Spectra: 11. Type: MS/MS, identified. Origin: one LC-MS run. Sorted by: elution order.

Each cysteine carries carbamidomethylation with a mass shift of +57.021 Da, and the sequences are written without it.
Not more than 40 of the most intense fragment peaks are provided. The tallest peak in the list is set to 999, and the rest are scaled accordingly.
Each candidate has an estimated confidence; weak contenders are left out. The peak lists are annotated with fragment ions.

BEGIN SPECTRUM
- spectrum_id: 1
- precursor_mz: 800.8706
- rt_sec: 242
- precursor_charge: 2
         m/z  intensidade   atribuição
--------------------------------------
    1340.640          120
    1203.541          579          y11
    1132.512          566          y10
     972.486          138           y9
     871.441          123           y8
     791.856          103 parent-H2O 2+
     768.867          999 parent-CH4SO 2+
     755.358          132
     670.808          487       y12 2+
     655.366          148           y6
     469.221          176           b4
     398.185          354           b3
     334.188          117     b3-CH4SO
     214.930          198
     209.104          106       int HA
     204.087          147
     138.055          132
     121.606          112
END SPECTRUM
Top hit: M(+15.99)LHACTSEGSAHRK - good
Modified residues: oxidation on M1
Precursor mass error: +1.3 ppm
Intensity explained: 82%
Measured neutral mass: 1599.727 Da
Residues whose order the peaks leave open: M1-L2, S7-E8, G9-K14

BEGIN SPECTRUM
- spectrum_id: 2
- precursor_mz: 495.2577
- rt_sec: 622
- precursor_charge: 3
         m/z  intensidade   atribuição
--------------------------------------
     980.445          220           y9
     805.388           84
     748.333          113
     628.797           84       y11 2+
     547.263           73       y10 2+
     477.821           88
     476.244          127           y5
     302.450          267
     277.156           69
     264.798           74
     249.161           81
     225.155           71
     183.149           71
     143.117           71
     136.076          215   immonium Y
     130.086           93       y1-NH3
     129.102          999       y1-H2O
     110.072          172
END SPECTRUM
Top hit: KVYLSECKTGNGK - good
Modified residues: only the fixed ones
Precursor mass error: +0.8 ppm
Intensity explained: 61%
Measured neutral mass: 1482.751 Da
Residues whose order the peaks leave open: K1-V2, S5-K8, T9-K13

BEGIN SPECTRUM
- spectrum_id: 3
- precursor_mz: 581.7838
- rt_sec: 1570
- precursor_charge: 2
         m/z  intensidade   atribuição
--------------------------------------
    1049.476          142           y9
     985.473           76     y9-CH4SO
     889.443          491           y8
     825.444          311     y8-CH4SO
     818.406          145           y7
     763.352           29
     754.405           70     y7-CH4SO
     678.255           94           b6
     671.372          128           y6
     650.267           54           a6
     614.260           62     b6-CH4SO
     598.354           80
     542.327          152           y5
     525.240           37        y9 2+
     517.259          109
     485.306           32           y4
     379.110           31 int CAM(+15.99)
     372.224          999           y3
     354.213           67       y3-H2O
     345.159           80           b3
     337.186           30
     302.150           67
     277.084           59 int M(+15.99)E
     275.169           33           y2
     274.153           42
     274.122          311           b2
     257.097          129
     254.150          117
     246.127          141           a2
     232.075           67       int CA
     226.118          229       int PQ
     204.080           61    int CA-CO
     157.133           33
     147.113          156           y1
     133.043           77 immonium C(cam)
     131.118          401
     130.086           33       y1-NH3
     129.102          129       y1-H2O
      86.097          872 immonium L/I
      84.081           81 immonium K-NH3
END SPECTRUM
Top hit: ICAM(+15.99)EGLPQK - firm
Modified residues: oxidation on M4
Precursor mass error: +0.7 ppm
Intensity explained: 83%
Measured neutral mass: 1161.553 Da
Residues whose order the peaks leave open: none

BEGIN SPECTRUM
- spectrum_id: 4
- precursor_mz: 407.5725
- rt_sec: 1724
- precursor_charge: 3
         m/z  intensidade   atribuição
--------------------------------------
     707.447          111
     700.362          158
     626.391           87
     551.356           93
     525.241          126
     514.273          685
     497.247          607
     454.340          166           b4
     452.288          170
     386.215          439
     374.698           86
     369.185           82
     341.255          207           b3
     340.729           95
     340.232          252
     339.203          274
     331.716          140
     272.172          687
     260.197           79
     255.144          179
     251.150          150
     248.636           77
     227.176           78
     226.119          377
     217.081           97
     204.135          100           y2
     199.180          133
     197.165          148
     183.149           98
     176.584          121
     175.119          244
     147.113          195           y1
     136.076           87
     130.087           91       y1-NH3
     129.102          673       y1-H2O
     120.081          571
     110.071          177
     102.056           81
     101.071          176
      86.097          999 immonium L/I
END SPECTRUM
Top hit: KVLLM(+15.99)GKSGSGK - good
Modified residues: oxidation on M5
Precursor mass error: -0.1 ppm
Intensity explained: 26%
Measured neutral mass: 1219.696 Da
Residues whose order the peaks leave open: K1-L3, M5-S10

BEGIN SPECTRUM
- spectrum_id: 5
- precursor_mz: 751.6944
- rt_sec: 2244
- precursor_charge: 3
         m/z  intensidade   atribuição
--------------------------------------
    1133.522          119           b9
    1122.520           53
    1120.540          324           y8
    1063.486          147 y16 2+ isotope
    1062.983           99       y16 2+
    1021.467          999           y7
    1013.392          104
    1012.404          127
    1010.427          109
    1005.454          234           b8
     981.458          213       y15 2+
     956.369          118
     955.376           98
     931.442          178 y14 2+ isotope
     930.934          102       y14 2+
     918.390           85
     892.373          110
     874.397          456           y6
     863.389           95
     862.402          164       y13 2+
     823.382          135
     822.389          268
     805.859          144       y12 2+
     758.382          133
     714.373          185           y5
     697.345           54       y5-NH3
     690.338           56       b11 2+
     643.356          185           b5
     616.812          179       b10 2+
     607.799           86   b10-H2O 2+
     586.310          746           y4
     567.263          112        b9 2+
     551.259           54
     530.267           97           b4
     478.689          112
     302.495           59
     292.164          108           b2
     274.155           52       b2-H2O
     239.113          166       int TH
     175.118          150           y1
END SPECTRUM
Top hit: KYTHLSCDKVFCQPWQR - firm
Modified residues: only the fixed ones
Precursor mass error: -0.2 ppm
Intensity explained: 76%
Measured neutral mass: 2252.061 Da
Residues whose order the peaks leave open: S6-D8, P14-Q16

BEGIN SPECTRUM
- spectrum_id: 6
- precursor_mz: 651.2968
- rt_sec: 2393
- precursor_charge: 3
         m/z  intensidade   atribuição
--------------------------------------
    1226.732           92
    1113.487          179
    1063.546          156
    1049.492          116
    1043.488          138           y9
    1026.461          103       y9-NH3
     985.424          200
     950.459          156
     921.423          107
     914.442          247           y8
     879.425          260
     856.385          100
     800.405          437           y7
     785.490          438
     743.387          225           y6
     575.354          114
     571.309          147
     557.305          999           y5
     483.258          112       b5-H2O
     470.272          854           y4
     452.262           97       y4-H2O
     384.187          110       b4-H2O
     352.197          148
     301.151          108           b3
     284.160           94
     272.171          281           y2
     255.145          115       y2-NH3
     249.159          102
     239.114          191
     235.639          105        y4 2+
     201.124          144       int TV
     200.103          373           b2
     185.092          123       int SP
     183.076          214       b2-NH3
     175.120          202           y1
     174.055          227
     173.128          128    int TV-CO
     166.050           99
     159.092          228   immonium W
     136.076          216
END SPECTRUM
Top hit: AQTTVTCM(+15.99)ENGWSPTPR - good
Modified residues: oxidation on M8
Precursor mass error: +6.2 ppm
Intensity explained: 63%
Measured neutral mass: 1950.869 Da
Residues whose order the peaks leave open: A1-Q2, T4-M8, P14-T15
Probable co-eluting peptide: THLAPYSDELR, charge 2, m/z 651.33; its peaks: b2 239.11, b3 352.20, y7 879.43, y8 950.46, y9 1063.55

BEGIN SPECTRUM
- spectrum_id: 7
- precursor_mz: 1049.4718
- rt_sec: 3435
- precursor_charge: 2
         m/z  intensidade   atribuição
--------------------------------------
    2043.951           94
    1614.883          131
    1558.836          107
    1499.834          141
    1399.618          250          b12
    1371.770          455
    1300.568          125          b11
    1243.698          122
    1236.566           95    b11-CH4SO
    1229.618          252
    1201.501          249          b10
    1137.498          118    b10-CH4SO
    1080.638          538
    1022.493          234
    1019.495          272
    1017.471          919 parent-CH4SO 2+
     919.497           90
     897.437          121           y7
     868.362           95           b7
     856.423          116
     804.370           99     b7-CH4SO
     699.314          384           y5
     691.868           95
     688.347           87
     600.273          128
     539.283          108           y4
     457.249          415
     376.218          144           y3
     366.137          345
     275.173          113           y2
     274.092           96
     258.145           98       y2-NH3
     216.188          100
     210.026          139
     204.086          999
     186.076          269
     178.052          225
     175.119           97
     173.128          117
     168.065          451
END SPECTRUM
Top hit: RTM(+15.99)GYQDFADVVCYTQK - good
Modified residues: oxidation on M3
Precursor mass error: -0.2 ppm
Intensity explained: 32%
Measured neutral mass: 2096.929 Da
Residues whose order the peaks leave open: R1-D7, F8-D10, Q16-K17

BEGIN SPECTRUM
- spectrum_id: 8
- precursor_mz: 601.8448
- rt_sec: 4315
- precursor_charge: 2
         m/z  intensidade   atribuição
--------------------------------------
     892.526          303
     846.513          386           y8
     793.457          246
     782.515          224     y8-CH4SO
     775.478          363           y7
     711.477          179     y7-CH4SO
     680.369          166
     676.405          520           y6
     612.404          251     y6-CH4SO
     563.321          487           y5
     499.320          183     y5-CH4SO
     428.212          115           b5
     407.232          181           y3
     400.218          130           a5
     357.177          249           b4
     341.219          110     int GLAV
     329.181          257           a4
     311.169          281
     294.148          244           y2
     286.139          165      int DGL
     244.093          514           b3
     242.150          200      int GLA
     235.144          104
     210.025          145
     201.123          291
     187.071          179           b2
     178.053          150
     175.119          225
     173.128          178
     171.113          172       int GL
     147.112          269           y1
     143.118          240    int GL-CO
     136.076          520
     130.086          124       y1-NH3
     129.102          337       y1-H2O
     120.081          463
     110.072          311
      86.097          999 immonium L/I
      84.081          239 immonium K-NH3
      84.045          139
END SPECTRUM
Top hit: ADGLAVIGVLM(+15.99)K - firm
Modified residues: oxidation on M11
Precursor mass error: +0.8 ppm
Intensity explained: 67%
Measured neutral mass: 1201.675 Da
Residues whose order the peaks leave open: A1-D2, G8-V9

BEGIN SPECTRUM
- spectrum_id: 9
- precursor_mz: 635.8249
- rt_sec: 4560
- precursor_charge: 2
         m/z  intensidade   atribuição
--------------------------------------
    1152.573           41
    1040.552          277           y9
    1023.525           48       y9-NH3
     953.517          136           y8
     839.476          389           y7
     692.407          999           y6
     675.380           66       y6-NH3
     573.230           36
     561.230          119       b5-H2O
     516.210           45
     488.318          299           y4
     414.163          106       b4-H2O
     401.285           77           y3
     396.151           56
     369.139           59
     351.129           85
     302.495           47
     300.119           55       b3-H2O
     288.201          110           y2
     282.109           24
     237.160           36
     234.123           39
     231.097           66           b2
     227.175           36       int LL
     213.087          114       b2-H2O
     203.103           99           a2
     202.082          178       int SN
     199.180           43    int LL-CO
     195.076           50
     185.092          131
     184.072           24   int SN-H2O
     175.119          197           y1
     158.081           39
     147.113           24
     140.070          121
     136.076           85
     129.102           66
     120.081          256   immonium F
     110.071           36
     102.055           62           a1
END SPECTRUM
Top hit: ETSNFGFSLLR - firm
Modified residues: none
Precursor mass error: -0.1 ppm
Intensity explained: 79%
Measured neutral mass: 1269.635 Da
Residues whose order the peaks leave open: E1-T2, G6-F7

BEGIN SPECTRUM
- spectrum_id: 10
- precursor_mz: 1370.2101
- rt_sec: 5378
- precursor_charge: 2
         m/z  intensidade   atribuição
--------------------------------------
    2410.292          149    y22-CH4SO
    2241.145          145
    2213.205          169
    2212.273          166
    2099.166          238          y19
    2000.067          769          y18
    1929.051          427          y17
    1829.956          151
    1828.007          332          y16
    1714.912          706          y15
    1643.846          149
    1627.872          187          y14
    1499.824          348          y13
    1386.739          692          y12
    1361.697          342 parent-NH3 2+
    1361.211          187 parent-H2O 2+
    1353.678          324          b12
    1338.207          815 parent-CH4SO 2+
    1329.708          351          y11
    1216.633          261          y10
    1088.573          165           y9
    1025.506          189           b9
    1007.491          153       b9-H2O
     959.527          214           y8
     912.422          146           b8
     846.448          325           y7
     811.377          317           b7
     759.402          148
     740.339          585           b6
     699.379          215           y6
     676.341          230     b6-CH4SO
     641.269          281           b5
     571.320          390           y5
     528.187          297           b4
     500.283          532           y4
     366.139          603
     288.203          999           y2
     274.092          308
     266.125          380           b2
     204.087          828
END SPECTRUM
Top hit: HQM(+15.99)DLVATLSQLGLQELFQAPDLR - firm
Modified residues: oxidation on M3
Precursor mass error: -0.2 ppm
Intensity explained: 81%
Measured neutral mass: 2738.406 Da
Residues whose order the peaks leave open: H1-Q2, M3-D4, P21-D22, L23-R24

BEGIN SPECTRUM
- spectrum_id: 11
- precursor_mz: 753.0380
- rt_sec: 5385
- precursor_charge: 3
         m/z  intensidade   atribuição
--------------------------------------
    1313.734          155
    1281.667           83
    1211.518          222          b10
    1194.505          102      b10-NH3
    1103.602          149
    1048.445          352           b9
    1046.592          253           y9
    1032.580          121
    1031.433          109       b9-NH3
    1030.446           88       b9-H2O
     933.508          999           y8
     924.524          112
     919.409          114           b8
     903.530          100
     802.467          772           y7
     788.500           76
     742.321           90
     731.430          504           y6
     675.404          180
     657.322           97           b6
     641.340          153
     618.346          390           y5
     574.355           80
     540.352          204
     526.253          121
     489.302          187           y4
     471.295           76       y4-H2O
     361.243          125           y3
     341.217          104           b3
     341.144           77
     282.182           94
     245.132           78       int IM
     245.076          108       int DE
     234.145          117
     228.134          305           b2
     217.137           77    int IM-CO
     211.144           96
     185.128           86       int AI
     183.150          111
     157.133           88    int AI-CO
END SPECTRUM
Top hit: VQLSNDFDEYIMAIEQTIK - firm
Modified residues: none
Precursor mass error: -2.8 ppm
Intensity explained: 71%
Measured neutral mass: 2256.092 Da
Residues whose order the peaks leave open: V1-Q2, S4-D6, F7-D8, T17-K19

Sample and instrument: Derived from Homo sapiens. Sample conditions: material: depleted plasma; treatment: adalimumab; clinical group: axial spondyloarthritis, non-responder. Digestion of the proteins employed trypsin. Acquisition was done on Q Exactive HF.